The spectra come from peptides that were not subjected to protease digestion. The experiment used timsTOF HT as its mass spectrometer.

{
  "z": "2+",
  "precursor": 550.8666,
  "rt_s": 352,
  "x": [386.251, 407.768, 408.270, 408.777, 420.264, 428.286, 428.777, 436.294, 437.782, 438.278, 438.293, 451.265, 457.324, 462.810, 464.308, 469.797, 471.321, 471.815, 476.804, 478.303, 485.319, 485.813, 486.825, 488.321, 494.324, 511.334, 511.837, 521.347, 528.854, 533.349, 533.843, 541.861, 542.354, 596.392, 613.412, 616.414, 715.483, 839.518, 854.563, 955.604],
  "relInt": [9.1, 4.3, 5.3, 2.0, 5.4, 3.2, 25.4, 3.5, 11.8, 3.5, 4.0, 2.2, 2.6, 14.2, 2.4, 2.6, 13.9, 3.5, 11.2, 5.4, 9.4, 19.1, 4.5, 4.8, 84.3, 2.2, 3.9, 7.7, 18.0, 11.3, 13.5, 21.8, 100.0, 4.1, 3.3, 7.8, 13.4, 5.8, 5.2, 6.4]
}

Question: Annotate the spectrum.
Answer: 488.321 -> y4+, 616.414 -> y5+ +K, 715.483 -> y6+ +V, 436.294 -> y7++ +R, 486.825 -> y8++ +T, 386.251 -> b3+ +KTR, 485.319 -> b4+ +V, 613.412 -> b5+ +K, 428.777 -> b7++ +SR, 854.563 -> y7-NH3+, 955.604 -> y8-NH3+, 478.303 -> y8-NH3++, 596.392 -> b5-NH3+, 839.518 -> b7-NH3+, 420.264 -> b7-NH3++, 476.804 -> b8-NH3++, 457.324 -> a4+, 541.861 -> prec-H2O++, 542.354 -> prec-NH3++

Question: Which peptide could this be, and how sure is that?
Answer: KTRVKSRIL
Probability: 99%

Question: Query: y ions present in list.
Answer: y4, y5, y6, y7 and y8.

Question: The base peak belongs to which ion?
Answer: The peak at m/z 542.354 is assigned to prec-NH3++, which represents the whole peptide after loss of ammonia.

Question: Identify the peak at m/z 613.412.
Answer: The ion at m/z 613.412 is b5+, corresponding to the first 5 residues (KTRVK), charge 1+.